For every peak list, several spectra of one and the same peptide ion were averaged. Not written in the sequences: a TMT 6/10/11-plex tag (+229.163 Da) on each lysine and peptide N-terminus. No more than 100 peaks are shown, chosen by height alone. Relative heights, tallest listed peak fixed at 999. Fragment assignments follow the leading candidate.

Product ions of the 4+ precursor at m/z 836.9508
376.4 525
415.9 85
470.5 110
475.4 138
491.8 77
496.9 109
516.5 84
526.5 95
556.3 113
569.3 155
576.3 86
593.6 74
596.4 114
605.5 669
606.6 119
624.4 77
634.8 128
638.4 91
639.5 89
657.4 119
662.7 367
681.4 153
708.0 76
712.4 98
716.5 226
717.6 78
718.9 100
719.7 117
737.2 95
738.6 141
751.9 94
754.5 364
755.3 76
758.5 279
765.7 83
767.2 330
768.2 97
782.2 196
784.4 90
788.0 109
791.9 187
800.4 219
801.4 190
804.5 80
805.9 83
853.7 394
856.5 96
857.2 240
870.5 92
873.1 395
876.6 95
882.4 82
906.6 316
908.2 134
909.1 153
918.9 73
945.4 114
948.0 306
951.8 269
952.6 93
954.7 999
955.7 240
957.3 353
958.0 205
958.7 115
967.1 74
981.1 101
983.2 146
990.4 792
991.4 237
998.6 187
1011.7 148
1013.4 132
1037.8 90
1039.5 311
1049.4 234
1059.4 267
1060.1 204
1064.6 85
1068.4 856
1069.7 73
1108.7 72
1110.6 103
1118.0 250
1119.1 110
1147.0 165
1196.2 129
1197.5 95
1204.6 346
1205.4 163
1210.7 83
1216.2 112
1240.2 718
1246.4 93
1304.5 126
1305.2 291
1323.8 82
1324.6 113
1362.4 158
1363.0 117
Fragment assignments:
y1 +K	376.4
y2 +V	475.4
y16²⁺	1011.7
y18²⁺ +GG	1068.4
b5	754.5
b6 +V	853.7
b8 +EQ	1110.6
b11 +VGG	1323.8
b14²⁺ +IYL	857.2
b15²⁺ +V	906.6
b16²⁺ +T	957.3
b21²⁺	1204.6
b22²⁺ +A	1240.2
b24²⁺ +ED	1362.4
b9²⁺ or y3-NH3	605.5
y15²⁺ or a7	954.7
Shortlist:
- IILNAVEQVGGIYLVTADHGN(deam)AEDM(ox)VK	98%
PTMs: deamidation on N21 and oxidation on M25
Chemical formula: C142[13C]8H244N34[15N]2O47S
Matched intensity: 34%
Stretches of unproven order: I1-A5, E7-Q8, I12-L14, A17-N21, E23-D24

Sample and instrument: The biological material was derived from Zea mays. Dissociation method: CID. Expect fragment mass errors of up to 0.5 m/z.